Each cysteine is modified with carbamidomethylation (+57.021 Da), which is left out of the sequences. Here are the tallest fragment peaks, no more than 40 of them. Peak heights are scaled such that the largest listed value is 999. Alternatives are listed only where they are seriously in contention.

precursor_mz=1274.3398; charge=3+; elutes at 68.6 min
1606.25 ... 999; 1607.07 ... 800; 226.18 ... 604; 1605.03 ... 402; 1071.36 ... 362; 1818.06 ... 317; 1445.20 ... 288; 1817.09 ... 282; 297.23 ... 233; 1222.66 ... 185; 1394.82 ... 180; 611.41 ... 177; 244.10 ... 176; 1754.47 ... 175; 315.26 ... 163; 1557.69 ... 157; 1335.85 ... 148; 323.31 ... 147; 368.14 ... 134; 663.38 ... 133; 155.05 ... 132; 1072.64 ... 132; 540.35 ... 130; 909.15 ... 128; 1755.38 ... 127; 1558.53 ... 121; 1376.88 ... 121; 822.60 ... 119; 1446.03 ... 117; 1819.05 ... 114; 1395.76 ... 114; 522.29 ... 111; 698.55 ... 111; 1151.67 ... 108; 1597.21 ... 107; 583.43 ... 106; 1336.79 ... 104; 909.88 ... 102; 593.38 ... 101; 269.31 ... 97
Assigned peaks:
226.18 → b3-H2O
244.10 → b3 or y2-H2O
297.23 → b4-H2O
315.26 → b4
522.29 → b7-H2O
540.35 → b7
583.43 → a8
593.38 → b8-H2O
611.41 → b8
822.60 → y7
909.15 → y17^2
1071.36 → y29^3 or y20-H2O^2
1151.67 → y10
1222.66 → y11
1335.85 → y12 or b27^2
1445.20 → y26^2
1557.69 → y28^2 or b31^2
1605.03 → y15
1606.25 → y29^2
1817.09 → y17
1818.06 → y17 isotope
Best match: ATAAPAGAPPQPQDLEFTKLPN[+0.9840]GLVIASLENYSPVSR
Probability correct: 90%
Elemental formula: C171H270N44O55 | Monoisotopic mass: 3819.9683 Da | Explained intensity: 63% | Bond coverage: 9 of 36 | Protein: Cytochrome b-c1 complex subunit 2, mitochondrial (UQCRC2, P22695) | Precursor neutral mass: 3819.998 Da

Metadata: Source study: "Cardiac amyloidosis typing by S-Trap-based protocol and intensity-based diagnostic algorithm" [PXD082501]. Organism(s): Homo sapiens. Recorded for this sample: material: endomyocardial biopsy, amyloid-rich microdissected area; clinical group: cardiac amyloidosis; extract: S-Trap tryptic digest. The peptides result from digestion with trypsin. Instrument: Orbitrap Fusion, HCD. Expect fragment mass errors of up to 0.5 m/z.